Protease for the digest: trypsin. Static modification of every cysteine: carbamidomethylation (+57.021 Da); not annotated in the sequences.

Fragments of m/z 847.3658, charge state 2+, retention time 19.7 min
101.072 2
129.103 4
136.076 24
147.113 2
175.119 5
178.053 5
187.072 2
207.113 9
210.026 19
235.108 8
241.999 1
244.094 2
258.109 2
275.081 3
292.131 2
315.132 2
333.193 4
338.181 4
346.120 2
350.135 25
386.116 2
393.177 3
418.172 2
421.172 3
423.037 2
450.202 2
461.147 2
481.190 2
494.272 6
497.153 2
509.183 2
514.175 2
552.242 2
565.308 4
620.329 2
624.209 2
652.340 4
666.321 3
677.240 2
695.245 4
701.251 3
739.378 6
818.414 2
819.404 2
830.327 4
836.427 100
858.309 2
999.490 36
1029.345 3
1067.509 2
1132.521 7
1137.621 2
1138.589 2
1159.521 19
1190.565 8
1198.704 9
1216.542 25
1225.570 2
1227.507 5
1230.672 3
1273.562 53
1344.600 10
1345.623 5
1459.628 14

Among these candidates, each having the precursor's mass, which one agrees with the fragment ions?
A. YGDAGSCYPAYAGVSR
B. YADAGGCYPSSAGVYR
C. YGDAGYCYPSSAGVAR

B - YADAGGCYPSSAGVYR.

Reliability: 0.99
Assigned peaks: 136.076 (Imm-Y), 175.119 (y1+), 187.072 (AD internal), 207.113 (a2+), 235.108 (b2+), 244.094 (DAG internal), 258.109 (ADA internal), 275.081 (GGC internal), 315.132 (ADAG internal), 338.181 (y2+), 346.120 (AGGC internal), 350.135 (b3+), 393.177 (a4+), 421.172 (b4+), 494.272 (y4+), 565.308 (y5+), 652.340 (y6+), 677.240 (b7-H2O+), 695.245 (b7+), 739.378 (y7+), 818.414 (y8-H2O+), 819.404 (y8-NH3+), 836.427 (y8+), 858.309 (b8+), 999.490 (y9+), 1159.521 (y10+), 1216.542 (y11+), 1273.562 (y12+), 1344.600 (y13+), 1459.628 (y14+)